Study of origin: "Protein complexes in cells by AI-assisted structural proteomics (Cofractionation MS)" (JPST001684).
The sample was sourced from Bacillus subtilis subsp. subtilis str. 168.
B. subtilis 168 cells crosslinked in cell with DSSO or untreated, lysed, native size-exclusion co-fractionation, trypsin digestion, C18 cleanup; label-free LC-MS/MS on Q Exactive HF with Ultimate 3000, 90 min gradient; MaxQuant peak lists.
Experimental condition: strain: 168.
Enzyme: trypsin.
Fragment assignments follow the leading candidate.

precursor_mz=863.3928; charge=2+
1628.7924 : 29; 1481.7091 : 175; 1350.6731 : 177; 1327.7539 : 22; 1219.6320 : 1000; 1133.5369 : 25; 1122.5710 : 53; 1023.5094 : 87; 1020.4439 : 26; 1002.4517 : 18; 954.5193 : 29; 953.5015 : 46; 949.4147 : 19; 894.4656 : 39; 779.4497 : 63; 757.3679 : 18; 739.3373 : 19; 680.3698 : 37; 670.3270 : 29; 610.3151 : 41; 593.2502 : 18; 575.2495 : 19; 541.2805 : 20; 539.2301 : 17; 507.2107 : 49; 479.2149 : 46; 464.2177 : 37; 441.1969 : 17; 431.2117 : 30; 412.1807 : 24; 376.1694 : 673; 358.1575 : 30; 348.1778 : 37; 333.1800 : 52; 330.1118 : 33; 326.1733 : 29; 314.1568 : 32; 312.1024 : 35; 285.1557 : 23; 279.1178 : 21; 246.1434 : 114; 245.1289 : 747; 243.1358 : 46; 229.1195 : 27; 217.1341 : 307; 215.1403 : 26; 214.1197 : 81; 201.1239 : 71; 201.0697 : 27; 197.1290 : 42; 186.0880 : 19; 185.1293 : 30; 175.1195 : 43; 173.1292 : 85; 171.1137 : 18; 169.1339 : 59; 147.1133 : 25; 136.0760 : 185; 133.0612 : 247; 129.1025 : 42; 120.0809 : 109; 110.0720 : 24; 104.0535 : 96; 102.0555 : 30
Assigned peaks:
102.06	E immonium
104.05	M immonium
133.06	y1
136.08	Y immonium
214.12	b3
229.12	y2-17
246.14	y2
333.18	y3
464.22	b5
575.25	b6-18
593.25	b6
949.41	b10
1002.45	b11-18
1020.44	b11
1133.54	b12
Candidates: {"GGVYSEGPMAALEMSLN": "highly likely, 95%"}
Modifications: none; Intensity explained: 17%; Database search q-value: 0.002; Source protein: FMN-dependent NADH:quinone oxidoreductase 1 (azoR1, O35022); Precursor neutral mass: 1724.771 Da